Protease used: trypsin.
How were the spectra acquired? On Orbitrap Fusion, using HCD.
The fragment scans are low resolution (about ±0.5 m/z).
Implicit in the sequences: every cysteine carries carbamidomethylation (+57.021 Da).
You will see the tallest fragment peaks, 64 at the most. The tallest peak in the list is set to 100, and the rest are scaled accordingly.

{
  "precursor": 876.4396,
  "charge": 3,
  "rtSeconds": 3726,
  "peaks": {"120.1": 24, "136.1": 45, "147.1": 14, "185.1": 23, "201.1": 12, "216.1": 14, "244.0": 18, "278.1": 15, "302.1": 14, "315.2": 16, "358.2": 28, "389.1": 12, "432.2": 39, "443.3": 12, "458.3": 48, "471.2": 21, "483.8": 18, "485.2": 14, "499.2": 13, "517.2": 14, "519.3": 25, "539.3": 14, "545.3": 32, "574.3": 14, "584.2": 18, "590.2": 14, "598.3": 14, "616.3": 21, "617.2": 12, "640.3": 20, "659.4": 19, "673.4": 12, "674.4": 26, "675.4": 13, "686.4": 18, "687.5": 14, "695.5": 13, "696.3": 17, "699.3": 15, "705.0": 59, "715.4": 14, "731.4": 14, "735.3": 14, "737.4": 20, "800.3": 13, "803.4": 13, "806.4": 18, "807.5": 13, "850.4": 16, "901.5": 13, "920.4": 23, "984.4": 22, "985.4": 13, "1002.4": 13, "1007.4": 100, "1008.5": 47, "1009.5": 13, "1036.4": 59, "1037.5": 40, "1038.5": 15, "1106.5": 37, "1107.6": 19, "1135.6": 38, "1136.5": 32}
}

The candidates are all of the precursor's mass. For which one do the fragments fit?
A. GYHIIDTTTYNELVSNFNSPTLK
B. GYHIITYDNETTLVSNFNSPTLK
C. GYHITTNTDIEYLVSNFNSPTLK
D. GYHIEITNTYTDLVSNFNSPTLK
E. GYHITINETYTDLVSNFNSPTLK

A
Matching the b and y ions to the spectrum gives 20 for A, 15 for B, 14 for C, 15 for D and 15 for E.

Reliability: 0.99
Annotation: y(9) at 1007.4, b(12)^2+ at 705.0, y(4) at 458.3, y(9) isotope at 1008.5, immonium Y at 136.1, y(20)^2+ at 1135.6, y(10) at 1106.5, y(5) at 545.3, b(3) at 358.2, immonium F at 120.1, y(8) at 920.4, b(9)-18 at 984.4, b(4) at 471.2, b(11)^2+ at 640.3, y(10) isotope at 1107.6, y(6) at 659.4, b(5) at 584.2, y(7) at 806.4, b(6) at 699.3, y(1) at 147.1, b(7) at 800.3, b(8) at 901.5, b(9) at 1002.4, b(9)-18 isotope at 985.4